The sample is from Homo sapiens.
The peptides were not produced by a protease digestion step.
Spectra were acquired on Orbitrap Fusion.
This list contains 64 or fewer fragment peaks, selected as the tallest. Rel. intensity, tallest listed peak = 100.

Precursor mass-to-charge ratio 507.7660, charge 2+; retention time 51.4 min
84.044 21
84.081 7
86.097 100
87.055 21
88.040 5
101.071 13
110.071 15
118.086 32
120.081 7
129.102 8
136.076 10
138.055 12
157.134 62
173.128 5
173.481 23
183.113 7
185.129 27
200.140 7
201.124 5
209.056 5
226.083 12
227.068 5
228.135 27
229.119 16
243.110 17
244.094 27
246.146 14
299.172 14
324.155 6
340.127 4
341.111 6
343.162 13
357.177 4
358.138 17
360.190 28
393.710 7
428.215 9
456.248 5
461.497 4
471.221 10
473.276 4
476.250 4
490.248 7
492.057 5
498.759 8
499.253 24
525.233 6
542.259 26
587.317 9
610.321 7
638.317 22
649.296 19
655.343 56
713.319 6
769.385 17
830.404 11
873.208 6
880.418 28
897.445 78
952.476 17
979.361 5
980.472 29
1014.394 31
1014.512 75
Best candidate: ALNENINQV, confident, 99%
Modified residues: none; Molecular formula: C42H71N13O16; Share of listed intensity explained: 69%; Bonds covered: 7 of 8; Species: Homo sapiens; Observed mass: 1013.517 Da
Ions assigned:
118.086 y1
246.146 y2
360.190 y3
473.276 y4
587.317 y5
830.404 y7
185.129 b2
299.172 b3
428.215 b4
542.259 b5
655.343 b6
769.385 b7
897.445 b8
228.135 y2-H2O
229.119 y2-NH3
343.162 y3-NH3
456.248 y4-NH3
525.233 b5-NH3
638.317 b6-NH3
880.418 b8-NH3
157.134 a2
498.759 precursor-H2O²⁺
499.253 precursor-NH3²⁺
226.083 internal-NE-H2O
243.110 internal-NQ
244.094 internal-NE
340.127 internal-NEN-H2O
357.177 internal-LNE
358.138 internal-NEN
471.221 internal-LNEN
84.044 E-H2O immonium
86.097 L/I immonium
87.055 N immonium
101.071 Q immonium